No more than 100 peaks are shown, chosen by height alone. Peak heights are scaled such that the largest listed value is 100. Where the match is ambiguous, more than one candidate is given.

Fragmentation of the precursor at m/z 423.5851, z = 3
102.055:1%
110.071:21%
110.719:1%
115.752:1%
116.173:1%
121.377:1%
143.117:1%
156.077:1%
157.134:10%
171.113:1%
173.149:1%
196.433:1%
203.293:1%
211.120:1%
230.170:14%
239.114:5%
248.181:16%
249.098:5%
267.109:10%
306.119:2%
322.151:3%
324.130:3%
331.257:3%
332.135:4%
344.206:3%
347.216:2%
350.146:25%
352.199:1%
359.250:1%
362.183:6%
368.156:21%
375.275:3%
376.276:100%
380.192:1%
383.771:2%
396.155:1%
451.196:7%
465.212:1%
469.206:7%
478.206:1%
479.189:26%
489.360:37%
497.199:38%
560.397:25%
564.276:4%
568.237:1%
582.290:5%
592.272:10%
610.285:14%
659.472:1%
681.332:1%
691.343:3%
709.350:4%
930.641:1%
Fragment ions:
* 102.055 = a(1)
* 110.071 = immonium H
* 143.117 = int. VA-CO
* 171.113 = int. VA
* 211.120 = int. TH-CO
* 230.170 = tag ion
* 239.114 = int. TH
* 249.098 = int. HE-H2O
* 267.109 = int. HE
* 350.146 = b(3)-H2O
* 359.250 = y(1)-NH3
* 362.183 = int. HEI-H2O
* 368.156 = b(3)
* 376.276 = y(1)
* 380.192 = int. HEI
* 469.206 = a(4)
* 479.189 = b(4)-H2O
* 489.360 = y(2)
* 497.199 = b(4)
* 560.397 = y(3)
* 582.290 = a(5)
* 592.272 = b(5)-H2O
* 610.285 = b(5)
* 691.343 = b(6)-H2O
* 709.350 = b(6)
Proposed peptide: ETHEIVALK[TMT6plex]
Reliability: medium
Close rivals: ETHEIVAIK[TMT6plex] - very low

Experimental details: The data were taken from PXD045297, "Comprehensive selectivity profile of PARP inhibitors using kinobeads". Origin (species): Homo sapiens. Sample details: material: lysate mix of HEK293, K-562, HepG2 cells and placenta; method: kinobeads pull-down, TMT labelled. Digestion: trypsin.